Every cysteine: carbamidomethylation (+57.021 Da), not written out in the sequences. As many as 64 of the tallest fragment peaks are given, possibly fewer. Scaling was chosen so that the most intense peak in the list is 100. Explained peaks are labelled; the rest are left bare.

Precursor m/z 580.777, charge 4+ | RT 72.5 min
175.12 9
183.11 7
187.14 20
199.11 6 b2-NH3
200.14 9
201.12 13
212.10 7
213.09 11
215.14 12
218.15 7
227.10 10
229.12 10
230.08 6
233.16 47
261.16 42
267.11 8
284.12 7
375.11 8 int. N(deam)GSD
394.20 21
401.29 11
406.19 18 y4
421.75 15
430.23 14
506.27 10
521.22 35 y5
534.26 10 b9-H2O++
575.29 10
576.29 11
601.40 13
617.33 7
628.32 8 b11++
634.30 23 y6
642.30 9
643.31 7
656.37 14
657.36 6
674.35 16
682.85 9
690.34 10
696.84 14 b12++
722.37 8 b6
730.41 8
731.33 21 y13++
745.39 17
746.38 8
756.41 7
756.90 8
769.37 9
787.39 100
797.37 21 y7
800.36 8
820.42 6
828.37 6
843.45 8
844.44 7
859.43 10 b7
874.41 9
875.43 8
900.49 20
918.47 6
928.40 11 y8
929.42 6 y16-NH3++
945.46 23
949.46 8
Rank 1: KSTEYIHPEIGHMYLN(deam)GSDK
Match probability: 90%
Monoisotopic mass: 2319.0841 Da
Matched intensity: 23%
Bond coverage: 8 of 19
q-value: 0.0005
From protein: Microtubule-associated protein futsch,Electromotor neuron-associated protein 2 (MEDL_48354, A0A8S3TQ29)
Location: 305-324

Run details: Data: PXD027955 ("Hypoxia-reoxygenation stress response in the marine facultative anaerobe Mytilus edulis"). Sample organism: Mytilus edulis. The sample: material: digestive gland mitochondria; extract: phosphoprotein enrichment; treatment: hypoxia-reoxygenation (10 min anoxia, 15 min reoxygenation). Protein cleavage by trypsin. Measured on Q Exactive.